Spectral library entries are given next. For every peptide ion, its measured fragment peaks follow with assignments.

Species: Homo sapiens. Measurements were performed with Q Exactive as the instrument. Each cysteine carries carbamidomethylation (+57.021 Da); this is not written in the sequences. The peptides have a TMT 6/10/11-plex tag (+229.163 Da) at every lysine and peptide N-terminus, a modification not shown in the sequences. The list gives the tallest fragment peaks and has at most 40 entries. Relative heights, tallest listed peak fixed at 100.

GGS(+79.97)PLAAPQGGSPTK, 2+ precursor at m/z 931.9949
110.072 5
138.055 18
168.066 6
173.150 5
175.119 9
176.160 5
188.160 5
204.087 5
230.171 58 intact tag
240.098 7
248.181 15
272.172 5
287.192 8 b_1
316.219 6 a_2
344.213 12 b_2
376.276 38 y_1
413.235 100 b_3-98
431.246 11
510.288 5 b_4-98
536.308 9 y_9^2+
574.377 34 y_3
595.377 5
623.372 12 b_5-98
661.409 7 y_4
694.410 17 b_6-98
712.419 7
718.430 5 y_5
737.448 5
749.334 4
765.447 22 b_7-98
775.452 11 y_6
783.457 8
792.389 7 b_6
863.423 4 b_7
883.008 10 parent-98^2+
883.506 12 parent-98^2+ isotope
1000.563 26 y_8
1071.599 10 y_9
1142.637 6 y_10
1352.777 8 y_12
How sure: 99%